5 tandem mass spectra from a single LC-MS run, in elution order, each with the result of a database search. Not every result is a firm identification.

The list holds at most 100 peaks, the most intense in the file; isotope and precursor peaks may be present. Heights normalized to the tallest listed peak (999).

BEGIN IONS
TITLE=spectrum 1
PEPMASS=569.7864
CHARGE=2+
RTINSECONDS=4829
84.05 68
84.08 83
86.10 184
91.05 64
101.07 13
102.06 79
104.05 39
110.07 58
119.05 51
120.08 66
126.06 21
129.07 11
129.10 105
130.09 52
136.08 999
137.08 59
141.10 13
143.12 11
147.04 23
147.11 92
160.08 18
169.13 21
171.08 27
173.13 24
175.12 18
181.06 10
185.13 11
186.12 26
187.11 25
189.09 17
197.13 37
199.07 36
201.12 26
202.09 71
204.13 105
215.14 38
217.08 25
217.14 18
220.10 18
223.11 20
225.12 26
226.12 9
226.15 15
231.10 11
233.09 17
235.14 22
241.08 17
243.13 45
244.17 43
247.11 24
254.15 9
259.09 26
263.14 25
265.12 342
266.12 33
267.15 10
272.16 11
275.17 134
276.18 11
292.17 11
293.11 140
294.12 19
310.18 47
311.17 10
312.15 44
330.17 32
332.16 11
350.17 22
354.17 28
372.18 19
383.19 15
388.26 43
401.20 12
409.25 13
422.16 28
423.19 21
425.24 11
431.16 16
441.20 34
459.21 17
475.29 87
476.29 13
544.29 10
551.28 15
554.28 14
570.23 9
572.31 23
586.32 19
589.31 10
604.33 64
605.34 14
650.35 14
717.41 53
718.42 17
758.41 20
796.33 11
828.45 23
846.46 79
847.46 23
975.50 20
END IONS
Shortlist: {"YEELQ[+0.9840]SLAGK": 0.99}
Annotation:
136.08  imm. Y
265.12  a2
86.10  imm. L/I
293.11  b2
275.17  y3
204.13  y2
129.10  y1-18
147.11  y1
475.29  y5
84.08  imm. K-17
102.06  imm. E
846.46  y8
84.05  imm. E-18
604.33  y6
137.08  imm. Y isotope
717.41  y7
130.09  y1-17
243.13  internal-EL
312.15  internal-LQ[+0.9840]S-18
388.26  y4
215.14  internal-EL-28
199.07  internal-Q[+0.9840]S-18
266.12  a2 isotope
330.17  internal-LQ[+0.9840]S
354.17  internal-EEL-18
422.16  b3
225.12  internal-EL-18
259.09  internal-EE
186.12  y2-18
201.12  internal-SL
217.08  internal-Q[+0.9840]S
187.11  y2-17
173.13  internal-SL-28
847.46  y8 isotope
828.45  y8-18
975.50  y9
294.12  b2 isotope
372.18  internal-EEL
586.32  y6-18
241.08  internal-EE-18
718.42  y7 isotope
189.09  internal-Q[+0.9840]S-28
459.21  internal-ELQ[+0.9840]S
605.34  y6 isotope
476.29  y5 isotope
101.07  internal-AG-28
401.20  internal-Q[+0.9840]SLA
272.16  internal-SLA
185.13  internal-LA
276.18  y3 isotope
129.07  internal-AG
231.10  internal-EE-28
254.15  internal-SLA-18

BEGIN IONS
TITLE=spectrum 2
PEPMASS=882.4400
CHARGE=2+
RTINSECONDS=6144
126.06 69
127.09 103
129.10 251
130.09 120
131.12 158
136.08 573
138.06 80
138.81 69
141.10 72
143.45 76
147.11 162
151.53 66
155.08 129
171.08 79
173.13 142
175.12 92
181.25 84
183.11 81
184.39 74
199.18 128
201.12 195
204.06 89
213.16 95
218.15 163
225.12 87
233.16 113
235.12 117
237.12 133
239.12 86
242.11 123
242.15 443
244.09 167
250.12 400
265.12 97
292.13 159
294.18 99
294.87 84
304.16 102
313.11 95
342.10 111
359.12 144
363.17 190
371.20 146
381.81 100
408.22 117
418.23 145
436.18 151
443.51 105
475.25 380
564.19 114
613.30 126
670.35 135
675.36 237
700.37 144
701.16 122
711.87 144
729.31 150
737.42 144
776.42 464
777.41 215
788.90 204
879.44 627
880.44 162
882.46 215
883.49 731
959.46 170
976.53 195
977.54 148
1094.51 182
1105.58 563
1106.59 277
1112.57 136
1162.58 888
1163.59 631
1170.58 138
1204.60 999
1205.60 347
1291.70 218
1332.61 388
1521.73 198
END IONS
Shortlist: {"LQDDSVETVTSIEQAK with an M+1 precursor": 0.90}
Annotation:
1105.58  y10
776.42  y7
242.15  b2
475.25  y4
1106.59  y10 isotope
129.10  y1-18
675.36  y6
1521.73  y14
976.53  y9
201.12  y2-17
218.15  y2
147.11  y1
977.54  y9 isotope
371.20  internal-IEQ
359.12  internal-QDD
130.09  y1-17
225.12  b2-17

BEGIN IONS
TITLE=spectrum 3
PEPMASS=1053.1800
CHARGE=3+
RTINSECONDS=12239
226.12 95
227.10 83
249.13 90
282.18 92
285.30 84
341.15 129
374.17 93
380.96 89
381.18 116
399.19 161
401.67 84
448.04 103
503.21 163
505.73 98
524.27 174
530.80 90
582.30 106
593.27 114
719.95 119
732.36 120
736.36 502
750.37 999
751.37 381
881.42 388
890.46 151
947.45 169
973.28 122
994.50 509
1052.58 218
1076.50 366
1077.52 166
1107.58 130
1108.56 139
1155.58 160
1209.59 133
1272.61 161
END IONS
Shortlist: {"VVLHDGDPNEPVSDYINANIIMPEFETK with an M+1 precursor": 0.75, "VVLHDGDPNEPVSDYIN[+0.9840]ANIIMPEFETK": 0.05, "VVLHDGDPNEPVSDYINAN[+0.9840]IIMPEFETK": 0.05}
Annotation, taking the likeliest candidate:
750.37  y6
994.50  y8
736.36  b7
881.42  y7
751.37  y6 isotope
1076.50  b10
524.27  y4
947.45  b9
503.21  internal-PEFE
1272.61  b12
399.19  internal-PVSD
1107.58  y9
341.15  internal-PNE
732.36  y6-18
374.17  internal-PEF
227.10  internal-EP

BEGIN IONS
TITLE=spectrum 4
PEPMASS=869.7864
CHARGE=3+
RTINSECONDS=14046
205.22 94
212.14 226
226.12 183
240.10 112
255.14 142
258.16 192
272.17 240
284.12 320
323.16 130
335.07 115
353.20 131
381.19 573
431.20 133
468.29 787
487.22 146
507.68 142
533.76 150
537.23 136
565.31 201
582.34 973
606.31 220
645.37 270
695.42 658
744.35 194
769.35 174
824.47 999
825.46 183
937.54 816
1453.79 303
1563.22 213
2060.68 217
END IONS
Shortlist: {"ALPPWPQFNQAEQYLEINPVPR": 0.90}
Annotation:
824.47  y7
582.34  y5
937.54  y8
468.29  y4
695.42  y6
381.19  internal-PPW
272.17  y2
606.31  internal-PPWPQ
565.31  b5
226.12  internal-PQ
825.46  y7 isotope
255.14  y2-17

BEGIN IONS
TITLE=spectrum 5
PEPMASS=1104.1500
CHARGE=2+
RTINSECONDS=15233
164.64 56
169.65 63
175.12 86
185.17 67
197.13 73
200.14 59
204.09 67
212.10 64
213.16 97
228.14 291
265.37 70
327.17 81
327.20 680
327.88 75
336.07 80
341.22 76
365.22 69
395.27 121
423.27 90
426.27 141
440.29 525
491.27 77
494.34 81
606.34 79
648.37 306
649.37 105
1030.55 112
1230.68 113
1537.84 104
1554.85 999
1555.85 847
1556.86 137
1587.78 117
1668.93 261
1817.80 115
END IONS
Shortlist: {"VLNLVLPNLSLGPIDSSVLSR with an M+1 precursor": 0.90}
Annotation:
1554.85  y15
1555.85  y15 isotope
327.20  b3
440.29  b4
648.37  y6
228.14  internal-LN
1556.86  y15 2nd isotope
1230.68  y12
1030.55  y10
649.37  y6 isotope
1537.84  y15-17
213.16  b2
423.27  b4-17
175.12  y1
341.22  internal-LNL
185.17  a2
212.10  internal-PN
200.14  internal-LN-28

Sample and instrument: Source species: Homo sapiens. The sample: material: colon mucosa biopsy (sigmoid); clinical group: ulcerative colitis (non-inflamed tissue); method: nanoLC C18, Q Exactive Plus, positive DDA, label-free. Enzyme: trypsin. Fragmentation technique: HCD.